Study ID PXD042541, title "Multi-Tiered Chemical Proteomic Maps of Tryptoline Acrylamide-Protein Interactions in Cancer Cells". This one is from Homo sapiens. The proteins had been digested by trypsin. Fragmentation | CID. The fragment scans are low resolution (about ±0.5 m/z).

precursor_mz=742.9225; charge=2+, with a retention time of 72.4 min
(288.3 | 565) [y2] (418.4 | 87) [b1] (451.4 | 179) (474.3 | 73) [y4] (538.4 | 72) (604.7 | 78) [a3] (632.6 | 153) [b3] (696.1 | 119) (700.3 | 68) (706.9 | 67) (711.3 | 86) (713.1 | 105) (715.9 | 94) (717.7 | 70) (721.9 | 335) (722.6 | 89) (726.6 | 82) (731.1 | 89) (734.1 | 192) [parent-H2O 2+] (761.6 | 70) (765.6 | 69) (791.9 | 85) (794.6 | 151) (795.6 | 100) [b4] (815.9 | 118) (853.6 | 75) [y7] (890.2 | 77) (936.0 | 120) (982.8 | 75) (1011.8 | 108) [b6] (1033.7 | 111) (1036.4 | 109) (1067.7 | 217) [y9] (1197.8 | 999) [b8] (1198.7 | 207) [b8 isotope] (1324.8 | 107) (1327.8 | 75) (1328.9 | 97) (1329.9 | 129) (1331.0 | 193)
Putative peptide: (tmtpro)-LTIYSEADLR
Certainty: high
Other candidates: nothing close
Mods: a TMTpro tag on the N-terminus
Molecular formula: C60[13C]7H110N14[15N]2O21
Calculated monoisotopic mass: 1483.8207 Da
Measured neutral mass: 1483.830 Da
Residues whose order the peaks leave open: T2-I3, S5-E6, A7-D8, L9-R10